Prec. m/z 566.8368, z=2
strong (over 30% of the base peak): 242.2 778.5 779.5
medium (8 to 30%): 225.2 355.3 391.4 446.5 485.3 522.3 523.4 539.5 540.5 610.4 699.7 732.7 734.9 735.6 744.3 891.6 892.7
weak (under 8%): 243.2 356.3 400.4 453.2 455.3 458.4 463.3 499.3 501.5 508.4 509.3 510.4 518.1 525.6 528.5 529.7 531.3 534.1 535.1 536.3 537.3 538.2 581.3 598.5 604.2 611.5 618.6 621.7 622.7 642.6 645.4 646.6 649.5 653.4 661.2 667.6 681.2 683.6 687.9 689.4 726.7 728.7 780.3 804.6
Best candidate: LQLPAPPTPAK, secure
Monoisotopic mass: 1131.6652 Da; Precursor mass error: -5.4 ppm; Intensity explained: 47%; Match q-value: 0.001; Measured neutral mass: 1131.659 Da; Order not shown by the fragments: L1-Q2, P4-A5, P6-K11
Labelled peaks: 610.4 = y6; 778.5 = y8; 891.6 = y9; 446.5 = y9++; 242.2 = b2; 355.3 = b3; 523.4 = b5; 225.2 = b2-NH3; 356.3 = b3 isotope; 611.5 = y6 isotope; 779.5 = y8 isotope; 892.7 = y9 isotope

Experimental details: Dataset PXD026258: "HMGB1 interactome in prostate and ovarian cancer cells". Organism of origin: Homo sapiens. The sample: strain: PC-3; material: cancer cells; treatment: anti-THOC5 immunoprecipitation. Peptides were produced with trypsin as the protease. The spectra come from LTQ Orbitrap Velos, and fragmentation was by CID. Low-resolution MS/MS; allow 0.5 m/z on fragment masses.